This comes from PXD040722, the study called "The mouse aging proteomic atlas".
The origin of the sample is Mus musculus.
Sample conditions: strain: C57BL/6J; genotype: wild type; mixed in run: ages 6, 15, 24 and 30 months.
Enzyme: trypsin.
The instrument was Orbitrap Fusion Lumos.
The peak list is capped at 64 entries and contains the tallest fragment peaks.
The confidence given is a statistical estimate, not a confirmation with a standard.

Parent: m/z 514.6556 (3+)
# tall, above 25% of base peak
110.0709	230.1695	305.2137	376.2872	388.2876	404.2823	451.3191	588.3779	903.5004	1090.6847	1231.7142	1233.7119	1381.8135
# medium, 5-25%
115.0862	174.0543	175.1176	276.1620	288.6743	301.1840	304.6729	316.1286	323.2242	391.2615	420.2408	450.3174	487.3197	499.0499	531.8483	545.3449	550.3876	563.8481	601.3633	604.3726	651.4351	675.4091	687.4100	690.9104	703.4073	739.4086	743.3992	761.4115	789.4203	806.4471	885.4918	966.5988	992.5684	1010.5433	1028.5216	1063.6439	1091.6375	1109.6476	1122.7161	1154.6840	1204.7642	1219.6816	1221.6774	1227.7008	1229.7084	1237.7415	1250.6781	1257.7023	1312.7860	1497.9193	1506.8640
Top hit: [TMTpro]-DRTTLTVK[TMTpro] (confidence 95%)
Modifications: a TMTpro tag on the N-terminus and a TMTpro tag on K8
Chemical formula: C55[13C]14H122N14[15N]4O20
Calculated monoisotopic mass: 1540.9434 Da
Mass error: +1.0 ppm
From protein: Titin (Ttn, A2ASS6)
Protein positions: 30490-30497
Neutral mass: 1540.945 Da
Annotation:
| m/z | ion |
|---|---|
| 288.67 | b2++ |
| 305.21 | cleaved tag |
| 420.24 | b1 |
| 451.32 | y1 |
| 550.39 | y2 |
| 651.44 | y3 |
| 761.41 | b4-NH3 |
| 992.57 | b6 |
| 1063.64 | a7 |
| 1091.64 | b7 |
| 1122.72 | y7 |